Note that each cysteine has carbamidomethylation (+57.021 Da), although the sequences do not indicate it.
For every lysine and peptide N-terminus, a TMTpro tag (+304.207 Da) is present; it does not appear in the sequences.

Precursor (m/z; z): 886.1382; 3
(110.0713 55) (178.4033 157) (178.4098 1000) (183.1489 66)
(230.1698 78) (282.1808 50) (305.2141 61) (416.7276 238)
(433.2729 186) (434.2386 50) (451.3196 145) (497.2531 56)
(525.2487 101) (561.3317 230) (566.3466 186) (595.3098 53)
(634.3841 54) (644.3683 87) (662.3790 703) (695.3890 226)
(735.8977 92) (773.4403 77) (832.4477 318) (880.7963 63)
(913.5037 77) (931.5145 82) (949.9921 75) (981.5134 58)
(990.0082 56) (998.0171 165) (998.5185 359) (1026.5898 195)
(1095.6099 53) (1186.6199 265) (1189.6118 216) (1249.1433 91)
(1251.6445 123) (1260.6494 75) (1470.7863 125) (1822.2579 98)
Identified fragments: 451.3196 = y1 +K; 566.3466 = y2 +D; 695.3890 = y3 +E; 832.4477 = y4 +H; 416.7276 = y4++; 931.5145 = y5 +V; 1189.6118 = y8 +GNS; 595.3098 = y8++; 1260.6494 = y9 +A; 1470.7863 = y11 +PL; 735.8977 = y11++; 998.0171 = y16++; 433.2729 = b1 +Q; 561.3317 = b2 +Q; 662.3790 = b3 +T; 913.5037 = b6 +PPG; 1026.5898 = b7 +L; 1186.6199 = b8 +C; 981.5134 = b16++; 644.3683 = b3-H2O; 634.3841 = a3; 282.1808 = PLA internal; 525.2487 = PPGLC internal; 110.0713 = imm(H); 305.2141 = cleaved tag; 998.5185 = y16++ 13C
Peptide matches:
1) QQTPPGLCPLAGNSVHEDK [firm]
Precursor error: -0.3 ppm | Bonds covered: 13 of 18 | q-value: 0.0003 | Precursor neutral mass: 2655.393 Da | Order taken from the database: P4-G6, P9-L10, G12-S14

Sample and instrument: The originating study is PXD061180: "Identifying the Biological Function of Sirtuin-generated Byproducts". The sample analysed here came from Homo sapiens. Sample conditions: strain: HCT116; material: cell lysate; extract: soluble fraction after 48-58 °C heat gradient; multiplexed treatments: water control, O-acetyl-ADP-ribose, ADP-ribose, nicotinamide, NAD, AMP (1 mM each). The peptides result from digestion with trypsin. The peptide ions were fragmented by HCD; the mass spectrometer was Orbitrap Fusion Lumos.